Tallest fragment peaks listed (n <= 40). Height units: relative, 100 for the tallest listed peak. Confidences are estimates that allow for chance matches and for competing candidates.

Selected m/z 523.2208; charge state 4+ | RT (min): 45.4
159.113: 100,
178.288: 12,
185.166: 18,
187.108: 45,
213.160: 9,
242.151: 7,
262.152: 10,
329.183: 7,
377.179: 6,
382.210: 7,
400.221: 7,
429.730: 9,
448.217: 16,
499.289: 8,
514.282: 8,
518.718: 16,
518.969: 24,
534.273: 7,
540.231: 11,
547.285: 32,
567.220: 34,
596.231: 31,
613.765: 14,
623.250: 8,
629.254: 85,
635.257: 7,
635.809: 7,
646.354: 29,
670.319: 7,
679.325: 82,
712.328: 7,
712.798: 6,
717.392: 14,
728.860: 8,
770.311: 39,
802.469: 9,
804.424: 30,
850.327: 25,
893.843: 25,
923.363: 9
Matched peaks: 159.113 [a2]; 187.108 [b2]; 518.718 [parent-18^4]; 518.969 [parent-17^4]; 540.231 [y9^2]; 613.765 [y10^2]; 635.257 [y16^3]; 712.798 [y12-18^2]; 770.311 [y13-18^2]; 850.327 [y14-18^2]; 893.843 [y15-18^2]; 923.363 [y7]
First choice: SVVSC[Carbamidomethyl]DTDFGVC[Carbamidomethyl]AHC[Carbamidomethyl]YGR
Probability correct: 60%
Neutral mass: 2088.854 Da

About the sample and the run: The sample analysed here came from Escherichia coli. Recorded for this sample: fraction: peptide SEC fraction 11. Digest: trypsin. Mass spectrometer Orbitrap Fusion Lumos, fragmentation HCD.